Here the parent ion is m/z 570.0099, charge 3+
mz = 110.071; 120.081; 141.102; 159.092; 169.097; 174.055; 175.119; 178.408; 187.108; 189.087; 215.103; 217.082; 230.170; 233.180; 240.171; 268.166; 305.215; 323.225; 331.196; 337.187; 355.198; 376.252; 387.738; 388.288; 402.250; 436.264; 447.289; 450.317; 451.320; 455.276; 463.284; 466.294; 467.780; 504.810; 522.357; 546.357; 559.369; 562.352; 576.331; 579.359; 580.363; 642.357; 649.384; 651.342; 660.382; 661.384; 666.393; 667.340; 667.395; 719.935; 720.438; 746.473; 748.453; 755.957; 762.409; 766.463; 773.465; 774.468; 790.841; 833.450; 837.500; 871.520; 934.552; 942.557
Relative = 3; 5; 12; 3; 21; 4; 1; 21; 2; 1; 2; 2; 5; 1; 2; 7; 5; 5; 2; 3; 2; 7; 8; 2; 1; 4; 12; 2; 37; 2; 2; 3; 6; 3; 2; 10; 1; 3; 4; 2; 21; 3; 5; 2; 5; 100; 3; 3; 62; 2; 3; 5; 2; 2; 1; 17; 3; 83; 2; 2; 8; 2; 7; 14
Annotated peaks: 141.10: int(PA-CO); 169.10: int(PA); 187.11: int(VS); 189.09: int(SE-CO); 215.10: int(VD); 217.08: int(SE); 268.17: int(PAV); 305.22: cleaved tag; 355.20: int(PAVS); 376.25: b1; 447.29: b2; 451.32: y1; 467.78: y6 2+; 546.36: b3; 562.35: y2-H2O; 580.36: y2; 649.38: y3-H2O; 661.38: b4; 667.40: y3; 746.47: a5; 748.45: y4-H2O; 766.46: y4; 774.47: b5; 837.50: y5; 871.52: b6; 934.55: y6; 942.56: b7
Leading candidate: (+304.21)-AAVDLPAVSEK(+304.21) (0.99)
Molecular formula: C64[13C]14H132N14[15N]4O23 | Mass error: +0.9 ppm | Intensity explained: 79% | Source protein: Pyruvate kinase PKM (PKM, P14618) | Location: 214-224 | Species: Homo sapiens | Measured neutral mass: 1707.008 Da | Specificity: one end was not made by the enzyme | Residues whose order the peaks leave open: none

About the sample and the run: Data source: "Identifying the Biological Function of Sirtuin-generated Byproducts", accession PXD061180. The sample material stems from Homo sapiens. Conditions of this sample: strain: HCT116; material: cell lysate; extract: soluble fraction after 48-58 °C heat gradient; multiplexed treatments: water control, O-acetyl-ADP-ribose, ADP-ribose, nicotinamide, NAD, AMP (1 mM each). Peptides were generated by digestion with trypsin. Mass spectrometer Orbitrap Fusion Lumos, fragmentation HCD.